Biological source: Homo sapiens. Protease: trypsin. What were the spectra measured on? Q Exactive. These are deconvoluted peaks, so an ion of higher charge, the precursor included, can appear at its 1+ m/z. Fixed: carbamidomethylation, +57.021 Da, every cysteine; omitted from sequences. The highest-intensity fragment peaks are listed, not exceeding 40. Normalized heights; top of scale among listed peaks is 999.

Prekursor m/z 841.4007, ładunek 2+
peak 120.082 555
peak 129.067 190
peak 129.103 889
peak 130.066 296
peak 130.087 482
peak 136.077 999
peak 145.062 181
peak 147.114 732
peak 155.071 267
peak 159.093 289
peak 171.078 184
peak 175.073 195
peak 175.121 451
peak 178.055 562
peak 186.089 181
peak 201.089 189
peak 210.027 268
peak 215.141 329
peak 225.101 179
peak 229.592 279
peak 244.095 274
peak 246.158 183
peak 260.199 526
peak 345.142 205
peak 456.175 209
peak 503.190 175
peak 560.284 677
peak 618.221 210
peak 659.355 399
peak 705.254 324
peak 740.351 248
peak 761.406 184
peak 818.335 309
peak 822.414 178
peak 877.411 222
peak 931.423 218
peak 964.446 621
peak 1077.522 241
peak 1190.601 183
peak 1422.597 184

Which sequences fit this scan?
SSSTELLSHYDSDIK
Probability: 99%

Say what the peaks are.
y1 +K 147.114
y2 +I 260.199
y6 740.351
y7 +H 877.411
y8 +S 964.446
y9 +L 1077.522
b2 +SS 175.073
y1-18 129.103
y1-17 130.087
b3-18 244.095
b4-18 345.142
int SHYD 503.190
immonium Y 136.077

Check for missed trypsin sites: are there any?
No site was missed.

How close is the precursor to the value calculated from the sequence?
The calculated m/z comes out at 841.3994, for an error of +1.5 ppm.